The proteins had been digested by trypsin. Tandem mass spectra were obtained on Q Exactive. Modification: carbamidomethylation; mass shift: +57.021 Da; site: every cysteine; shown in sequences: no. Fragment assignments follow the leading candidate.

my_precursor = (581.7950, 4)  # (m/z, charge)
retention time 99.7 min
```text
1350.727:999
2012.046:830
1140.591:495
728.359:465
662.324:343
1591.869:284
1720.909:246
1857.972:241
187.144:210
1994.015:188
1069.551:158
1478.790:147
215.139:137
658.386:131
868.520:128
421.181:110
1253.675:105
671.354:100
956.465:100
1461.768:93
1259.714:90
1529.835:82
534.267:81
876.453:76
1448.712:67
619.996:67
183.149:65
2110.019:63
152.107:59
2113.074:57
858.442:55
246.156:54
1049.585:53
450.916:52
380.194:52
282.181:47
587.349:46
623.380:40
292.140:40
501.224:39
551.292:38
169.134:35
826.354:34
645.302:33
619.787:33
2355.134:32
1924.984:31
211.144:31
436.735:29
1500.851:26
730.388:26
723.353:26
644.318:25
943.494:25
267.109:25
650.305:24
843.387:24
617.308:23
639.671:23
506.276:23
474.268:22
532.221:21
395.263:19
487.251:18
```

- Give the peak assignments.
  y6 at 826.354, y10 2+ at 619.787, y12 +PL at 1448.712, y18 at 2110.019, b2 +LT at 215.139, b5 +PGH at 506.276, b8 +ELQ at 876.453, b9 2+ +P at 487.251, y4-H3PO4 at 501.224, y6-H3PO4 at 728.359, y7-H3PO4 at 843.387, y12-H3PO4 at 1350.727, y13-H3PO4 at 1478.790, y14-H3PO4 at 1591.869, y15-H3PO4 at 1720.909, y16-H3PO4 at 1857.972, y18-H3PO4 at 2012.046, y19-H3PO4 at 2113.074, b6-H2O at 617.308, b7-H2O at 730.388, b8-H2O at 858.442, b9-NH3 at 956.465, b10-NH3 at 1069.551, b11-NH3 at 1140.591, b12-NH3 at 1253.675, a2 at 187.144, PL-CO internal at 183.149, PL internal at 211.144, HE internal at 267.109, PLA internal at 282.181, PGH internal at 292.140, HEL internal at 380.194, PLAL internal at 395.263, PGHE internal at 421.181, PGHEL internal at 534.267, PGHELQ internal at 662.324

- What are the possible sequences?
  LTPGHELQPLALIDARPCS(ph)R
Chance of being right: 0.99